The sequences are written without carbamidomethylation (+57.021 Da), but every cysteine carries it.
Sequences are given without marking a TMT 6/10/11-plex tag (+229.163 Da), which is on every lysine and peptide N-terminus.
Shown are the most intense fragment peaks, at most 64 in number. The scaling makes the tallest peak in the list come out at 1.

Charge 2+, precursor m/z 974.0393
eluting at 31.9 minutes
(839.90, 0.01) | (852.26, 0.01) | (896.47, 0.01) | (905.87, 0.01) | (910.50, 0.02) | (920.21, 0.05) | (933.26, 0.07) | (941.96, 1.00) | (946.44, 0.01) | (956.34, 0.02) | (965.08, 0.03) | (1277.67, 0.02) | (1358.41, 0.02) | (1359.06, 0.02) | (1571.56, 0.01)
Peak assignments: 965.08 -> prec-H2O(2+)
ID: QEETQRPVQM(+15.99)VK - weak
Measured neutral mass: 1946.064 Da

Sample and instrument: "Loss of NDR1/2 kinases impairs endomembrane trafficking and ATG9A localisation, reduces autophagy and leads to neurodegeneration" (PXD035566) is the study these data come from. Taxon: Mus musculus. Experimental condition: strain: C57BL/6J background; material: hippocampus; time: postnatal day 20; extract: total proteome (phospho-enrichment flow-through), high-pH reversed-phase fraction; tmt mix: 5 control and 5 Ndr1/2 double knockout hippocampi; fraction: high-pH fraction 4. Cleaved with trypsin. MS2 spectra: CID, acquired on Orbitrap Eclipse. Fragment masses are of low resolution, good to about 0.5 m/z.